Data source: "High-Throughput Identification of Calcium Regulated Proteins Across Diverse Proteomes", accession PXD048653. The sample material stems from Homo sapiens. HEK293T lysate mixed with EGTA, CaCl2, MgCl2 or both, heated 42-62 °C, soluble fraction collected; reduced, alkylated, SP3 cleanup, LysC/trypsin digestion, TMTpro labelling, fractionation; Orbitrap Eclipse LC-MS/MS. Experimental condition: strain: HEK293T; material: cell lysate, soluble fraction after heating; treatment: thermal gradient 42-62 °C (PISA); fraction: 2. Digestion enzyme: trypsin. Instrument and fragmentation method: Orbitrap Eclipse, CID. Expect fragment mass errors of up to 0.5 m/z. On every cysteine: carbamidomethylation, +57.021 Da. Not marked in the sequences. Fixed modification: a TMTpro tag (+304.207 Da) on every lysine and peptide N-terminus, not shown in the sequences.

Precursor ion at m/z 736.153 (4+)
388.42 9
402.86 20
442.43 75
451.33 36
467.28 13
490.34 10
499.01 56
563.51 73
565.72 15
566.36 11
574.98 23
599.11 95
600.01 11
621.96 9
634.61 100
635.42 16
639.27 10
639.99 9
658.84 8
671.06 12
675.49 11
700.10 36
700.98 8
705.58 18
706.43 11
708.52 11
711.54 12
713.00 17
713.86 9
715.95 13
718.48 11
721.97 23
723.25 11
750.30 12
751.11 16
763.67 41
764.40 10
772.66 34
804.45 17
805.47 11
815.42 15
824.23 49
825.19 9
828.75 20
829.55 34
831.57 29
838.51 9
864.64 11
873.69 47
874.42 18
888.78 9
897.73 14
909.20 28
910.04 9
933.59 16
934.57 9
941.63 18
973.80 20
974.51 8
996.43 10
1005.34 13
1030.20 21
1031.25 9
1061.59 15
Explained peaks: 451.33 is y1 +K, 442.43 is y2^2 +K, 499.01 is y3^2 +I, 634.61 is y6^2 +AAE, 700.10 is y7^2 +M, 824.23 is y9^2 +M[Oxidation]T, 897.73 is y10^2 +F, 1005.34 is y12^2 +QS, 490.34 is b2 +NA, 804.45 is b5 +TNV, 933.59 is b6 +E, 1061.59 is b7 +Q, 721.97 is b10^2 +SFM[Oxidation], 772.66 is b11^2 +T, 873.69 is b13^2 +MA, 909.20 is b14^2 +A, 973.80 is b15^2 +E, 1030.20 is b16^2 +I, 763.67 is b11-18^2, 563.51 is y4^2 or a3, 599.11 is y5^2 or y10^3, 805.47 is b5 13C, 934.57 is b6 13C
Candidate peptides: {"NATNVEQSFM[Oxidation]TMAAEIKK": "90%", "NATNVEQSFMTM[Oxidation]AAEIKK": "10%"}
Modified residues: oxidation on M10; Calculated mass: 2940.5871 Da; Intensity explained: 61%; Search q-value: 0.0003; Stretches of unproven order: N1-A2, T3-V5